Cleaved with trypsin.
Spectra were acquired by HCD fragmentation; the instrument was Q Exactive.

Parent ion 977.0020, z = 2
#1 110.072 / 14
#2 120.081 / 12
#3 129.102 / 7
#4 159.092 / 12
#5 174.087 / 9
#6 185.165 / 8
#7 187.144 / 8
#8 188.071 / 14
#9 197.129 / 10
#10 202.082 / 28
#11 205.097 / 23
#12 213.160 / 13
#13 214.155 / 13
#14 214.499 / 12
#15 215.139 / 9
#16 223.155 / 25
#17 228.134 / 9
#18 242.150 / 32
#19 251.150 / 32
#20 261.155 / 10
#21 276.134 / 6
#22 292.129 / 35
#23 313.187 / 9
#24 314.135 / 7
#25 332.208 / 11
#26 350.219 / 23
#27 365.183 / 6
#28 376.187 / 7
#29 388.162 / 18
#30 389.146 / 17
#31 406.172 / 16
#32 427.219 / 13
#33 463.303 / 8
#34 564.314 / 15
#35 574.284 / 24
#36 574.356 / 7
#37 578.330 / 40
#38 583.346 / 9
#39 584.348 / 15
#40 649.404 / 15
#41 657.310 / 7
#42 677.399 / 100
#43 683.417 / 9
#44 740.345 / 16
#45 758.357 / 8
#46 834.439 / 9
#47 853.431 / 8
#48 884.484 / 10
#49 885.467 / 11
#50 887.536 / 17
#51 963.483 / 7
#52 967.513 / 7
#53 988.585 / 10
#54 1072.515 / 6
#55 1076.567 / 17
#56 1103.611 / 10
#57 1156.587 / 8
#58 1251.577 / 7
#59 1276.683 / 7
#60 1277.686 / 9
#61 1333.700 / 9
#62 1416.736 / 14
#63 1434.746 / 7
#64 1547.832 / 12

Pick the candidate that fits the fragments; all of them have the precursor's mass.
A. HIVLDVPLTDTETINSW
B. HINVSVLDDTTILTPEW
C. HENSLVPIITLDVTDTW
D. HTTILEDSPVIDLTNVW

Final answer: A, HIVLDVPLTDTETINSW. Matched b and y ions: 14 for A, 2 for B, 1 for C and 2 for D.

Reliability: very high, 99%
Annotation: 110.072 (immonium H); 159.092 (immonium W); 174.087 (internal-NS-CO); 185.165 (internal-IV-CO); 187.144 (internal-LT-CO); 197.129 (internal-VP); 202.082 (internal-NS); 205.097 (y1); 213.160 (internal-IV); 215.139 (internal-LT); 223.155 (a2); 228.134 (internal-IN); 251.150 (b2); 292.129 (y2); 332.208 (b3-H2O); 350.219 (b3); 388.162 (y3-H2O); 389.146 (y3-NH3); 406.172 (y3); 427.219 (internal-PLTD); 463.303 (b4); 578.330 (b5); 649.404 (a6); 657.310 (internal-PLTDTE); 677.399 (b6); 887.536 (b8); 988.585 (b9); 1103.611 (b10); 1333.700 (b12); 1416.736 (b13-H2O); 1434.746 (b13); 1547.832 (b14)